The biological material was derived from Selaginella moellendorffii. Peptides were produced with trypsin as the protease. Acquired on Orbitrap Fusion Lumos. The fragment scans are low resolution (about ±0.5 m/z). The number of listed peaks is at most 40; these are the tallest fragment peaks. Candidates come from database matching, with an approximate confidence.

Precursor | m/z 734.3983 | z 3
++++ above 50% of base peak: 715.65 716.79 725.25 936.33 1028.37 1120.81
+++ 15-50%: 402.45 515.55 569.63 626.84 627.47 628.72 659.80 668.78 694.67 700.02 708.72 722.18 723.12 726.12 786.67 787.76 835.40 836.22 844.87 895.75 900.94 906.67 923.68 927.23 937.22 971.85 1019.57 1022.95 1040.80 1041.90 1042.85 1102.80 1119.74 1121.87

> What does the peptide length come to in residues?
It contains 22 residues.

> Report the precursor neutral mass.
2200.173 Da, obtained as 3 × (m/z − 1.00728).

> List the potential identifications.
- ASGATILHGSLEDYASLLAAIK, probability 99%

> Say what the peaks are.
y4 402.45
y5 515.55
y6 628.72
y7 715.65
y8 786.67
b10 895.75
b12++ 569.63
b13++ 626.84
b14++ 708.72
b18++ 900.94
b19++ 936.33
b20++ 971.85
b21++ 1028.37
b19-H2O++ 927.23

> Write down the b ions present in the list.
b10, b12, b13, b14, b18, b19, b20 and b21.

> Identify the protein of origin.
NmrA-like domain-containing protein (SELMODRAFT_269122, D8SSR4), residues 52 to 73; the same sequence is also encoded elsewhere (other genes: 1).

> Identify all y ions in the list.
y4, y5, y6, y7 and y8.

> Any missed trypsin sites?
No missed cleavages.